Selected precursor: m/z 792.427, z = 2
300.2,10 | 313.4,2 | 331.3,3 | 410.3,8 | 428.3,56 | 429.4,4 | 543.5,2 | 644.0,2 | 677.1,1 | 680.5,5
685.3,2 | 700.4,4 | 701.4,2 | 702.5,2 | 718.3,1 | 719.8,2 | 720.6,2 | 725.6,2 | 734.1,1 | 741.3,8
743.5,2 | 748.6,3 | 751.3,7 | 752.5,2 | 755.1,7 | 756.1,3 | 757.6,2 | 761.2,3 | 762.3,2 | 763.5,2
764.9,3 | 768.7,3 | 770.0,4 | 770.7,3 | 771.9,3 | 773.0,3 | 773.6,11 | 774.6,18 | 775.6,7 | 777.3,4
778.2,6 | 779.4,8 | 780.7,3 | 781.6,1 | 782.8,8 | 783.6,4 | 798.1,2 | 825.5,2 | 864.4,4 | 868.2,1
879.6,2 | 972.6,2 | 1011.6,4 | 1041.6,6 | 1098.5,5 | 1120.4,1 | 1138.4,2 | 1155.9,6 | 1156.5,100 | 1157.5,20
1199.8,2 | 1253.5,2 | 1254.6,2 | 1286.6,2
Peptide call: LALSTSFIAHDPPSK
Probability: 99%
PTMs: none | Elemental formula: C72H114N18O22 | Monoisotopic mass: 1582.8355 Da | Cleavages seen: 11 of 14 | Protein: Tyrosine-protein phosphatase YVH1 (YVH1, Q02256) | Protein's organism: Saccharomyces cerevisiae
Fragment matches: 331.3 is y3, 410.3 is y4-H2O, 428.3 is y4, 429.4 is y4 13C, 644.0 is y12^2, 680.5 is y6, 700.4 is y13^2, 702.5 is b7-H2O, 751.3 is y7, 752.5 is y7 13C, 864.4 is y8, 1011.6 is y9, 1041.6 is b10, 1098.5 is y10, 1138.4 is b11-H2O, 1156.5 is b11, 1157.5 is b11 13C, 1199.8 is y11, 1286.6 is y12

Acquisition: The sample was sourced from Saccharomyces cerevisiae. The study seeks yeast proteins whose older copies are preferentially retained by mother cells at division, which may contribute to replicative aging. Virgin G1 cells were grown through one synchronized cycle while newly synthesized proteins were labelled with stable-isotope amino acids; mother and daughter cells were then separated and their proteomes analysed in three datasets, each fractionated. Sample details: run type: fraction series; material: daughter cells; time: one synchronized cell cycle from virgin G1 cells; fraction: 16. Digested with trypsin. Mass spectrometer: LTQ Orbitrap. Fragment masses are of low resolution, good to about 0.5 m/z.